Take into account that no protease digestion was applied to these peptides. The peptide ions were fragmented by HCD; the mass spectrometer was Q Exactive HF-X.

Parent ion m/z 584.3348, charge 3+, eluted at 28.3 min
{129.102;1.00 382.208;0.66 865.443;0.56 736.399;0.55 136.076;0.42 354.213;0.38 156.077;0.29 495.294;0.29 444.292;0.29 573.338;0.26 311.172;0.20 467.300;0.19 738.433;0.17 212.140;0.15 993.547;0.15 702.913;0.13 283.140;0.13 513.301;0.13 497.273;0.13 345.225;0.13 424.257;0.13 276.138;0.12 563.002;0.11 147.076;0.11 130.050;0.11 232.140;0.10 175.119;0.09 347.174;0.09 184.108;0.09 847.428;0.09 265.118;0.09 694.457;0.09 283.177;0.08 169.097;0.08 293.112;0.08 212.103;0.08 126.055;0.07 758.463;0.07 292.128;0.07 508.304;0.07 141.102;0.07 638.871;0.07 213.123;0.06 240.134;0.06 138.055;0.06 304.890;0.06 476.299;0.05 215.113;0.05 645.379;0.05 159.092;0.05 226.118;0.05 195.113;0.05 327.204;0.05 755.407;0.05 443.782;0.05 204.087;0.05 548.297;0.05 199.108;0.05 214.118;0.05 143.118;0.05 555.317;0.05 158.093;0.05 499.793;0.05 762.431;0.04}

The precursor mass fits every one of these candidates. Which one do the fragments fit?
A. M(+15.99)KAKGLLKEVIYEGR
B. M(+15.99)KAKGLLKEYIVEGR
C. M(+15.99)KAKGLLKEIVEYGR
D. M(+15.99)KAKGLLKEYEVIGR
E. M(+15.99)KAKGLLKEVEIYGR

M(+15.99)KAKGLLKEYEVIGR, candidate D. Ion matches (b and y): 15 for A, 16 for B, 15 for C, 18 for D and 15 for E.

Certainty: high, 99%
Peak assignments: [(136.076, "imm Y"), (158.093, "y_1-NH3"), (175.119, "y_1"), (212.140, "b_2-CH4SO"), (215.113, "y_2-NH3"), (232.140, "y_2"), (265.118, "internal-EY-CO"), (276.138, "b_2"), (283.177, "b_3-CH4SO"), (293.112, "internal-EY"), (345.225, "y_3"), (347.174, "b_3"), (443.782, "b_8++"), (444.292, "y_4"), (497.273, "y_8++"), (499.793, "b_9-NH3++"), (508.304, "b_9++"), (555.317, "y_5-H2O"), (563.002, "parent-CH4SO+++"), (573.338, "y_5"), (638.871, "y_11++"), (645.379, "b_6"), (694.457, "b_7-CH4SO"), (702.913, "y_12++"), (736.399, "y_6"), (738.433, "y_13++"), (758.463, "b_7"), (847.428, "y_7-H2O"), (865.443, "y_7"), (993.547, "y_8")]